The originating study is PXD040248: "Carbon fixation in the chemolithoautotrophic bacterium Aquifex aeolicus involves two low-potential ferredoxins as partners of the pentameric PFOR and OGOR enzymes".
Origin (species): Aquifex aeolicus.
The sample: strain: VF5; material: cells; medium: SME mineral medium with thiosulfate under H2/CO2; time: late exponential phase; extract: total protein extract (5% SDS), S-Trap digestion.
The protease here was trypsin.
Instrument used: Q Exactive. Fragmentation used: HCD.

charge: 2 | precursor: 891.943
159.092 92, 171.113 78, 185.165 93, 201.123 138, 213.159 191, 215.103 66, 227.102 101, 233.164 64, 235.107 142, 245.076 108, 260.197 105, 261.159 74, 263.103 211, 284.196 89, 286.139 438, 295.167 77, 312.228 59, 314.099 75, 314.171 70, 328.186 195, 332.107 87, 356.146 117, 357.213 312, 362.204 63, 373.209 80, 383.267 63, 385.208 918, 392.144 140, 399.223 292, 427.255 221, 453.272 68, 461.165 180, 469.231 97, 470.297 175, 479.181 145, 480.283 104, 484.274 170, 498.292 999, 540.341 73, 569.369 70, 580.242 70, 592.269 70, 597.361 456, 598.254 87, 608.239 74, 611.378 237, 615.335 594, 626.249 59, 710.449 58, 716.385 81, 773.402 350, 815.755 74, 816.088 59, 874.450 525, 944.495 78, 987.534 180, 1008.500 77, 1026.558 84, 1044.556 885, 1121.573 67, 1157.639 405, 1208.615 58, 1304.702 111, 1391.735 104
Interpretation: FDESFLGLTGTPEEIK (confidence 99%)
Share of listed intensity explained: 42%; Backbone bonds with an ion: 11 of 15; Protein: Thioredoxin domain-containing protein (aq_988, O67113); Location: 121-136; Protein's organism: Aquifex aeolicus; Precursor neutral mass: 1781.871 Da; Cleavage: one end was not made by the enzyme; Order taken from the database: F1-D2, P12-E14, I15-K16
Peak annotations:
235.107: a2
260.197: y2
263.103: b2
284.196: internal-LGL
314.099: internal-DES-H2O
332.107: internal-DES
356.146: internal-PEE
373.209: internal-LTGT
392.144: b3
461.165: b4-H2O
469.231: internal-PEEI
479.181: b4
598.254: a5
608.239: b5-H2O
615.335: y5
626.249: b5
716.385: y6
773.402: y7
874.450: y8
987.534: y9
1044.556: y10
1157.639: y11
1304.702: y12
1391.735: y13